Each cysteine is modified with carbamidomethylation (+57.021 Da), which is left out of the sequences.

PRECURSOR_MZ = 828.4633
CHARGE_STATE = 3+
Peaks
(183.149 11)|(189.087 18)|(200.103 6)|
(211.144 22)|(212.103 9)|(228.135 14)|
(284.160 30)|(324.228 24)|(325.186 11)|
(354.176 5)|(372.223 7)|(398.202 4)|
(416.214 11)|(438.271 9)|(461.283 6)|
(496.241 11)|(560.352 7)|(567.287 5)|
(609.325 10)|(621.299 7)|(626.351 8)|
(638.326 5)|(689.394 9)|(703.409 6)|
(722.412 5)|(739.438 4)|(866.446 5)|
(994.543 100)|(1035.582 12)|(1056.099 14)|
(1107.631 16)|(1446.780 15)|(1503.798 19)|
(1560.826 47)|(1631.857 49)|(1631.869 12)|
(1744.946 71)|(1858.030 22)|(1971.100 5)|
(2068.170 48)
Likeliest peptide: STLNPLIIAGGPNGALPHAEVTGRK, probability 99%
Modified residues: none
Mass error: +1.0 ppm
Matched intensity: 88%
Bond coverage: 14 of 24
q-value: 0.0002
Source protein: Putative creatinase (pepQ, A0A060HJK0)
Precursor neutral mass: 2482.368 Da
Residues whose order the peaks leave open: S1-T2, L3-N4, P12-A15, P17-A19, T22-K25
Marked peaks:
994.54	y9
1744.95	y18
1631.86	y17
2068.17	y21
1560.83	y16
284.16	b3-18
324.23	int PLI
211.14	int PL
1858.03	y19
1503.80	y15
189.09	b2
1107.63	y10
1446.78	y14
228.14	int LN
416.21	b4
496.24	b5-17
325.19	int LNP
183.15	int PL-28
609.33	b6-17
438.27	int LNPL
689.39	y6
212.10	int NP
626.35	b6
560.35	y5
461.28	y4
722.41	b7-17
1971.10	y20
739.44	b7
398.20	b4-18

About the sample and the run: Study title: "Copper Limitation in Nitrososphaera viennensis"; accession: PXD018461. Source organism: Nitrososphaera viennensis EN76. Recorded for this sample: strain: EN76; material: cells; treatment: copper limitation (TETA chelator); time: 13 days; extract: TRIzol protein extract. Peptides were produced with trypsin as the protease. These spectra were measured on Q Exactive Plus. Note that fragments of known charge are reported as if singly charged.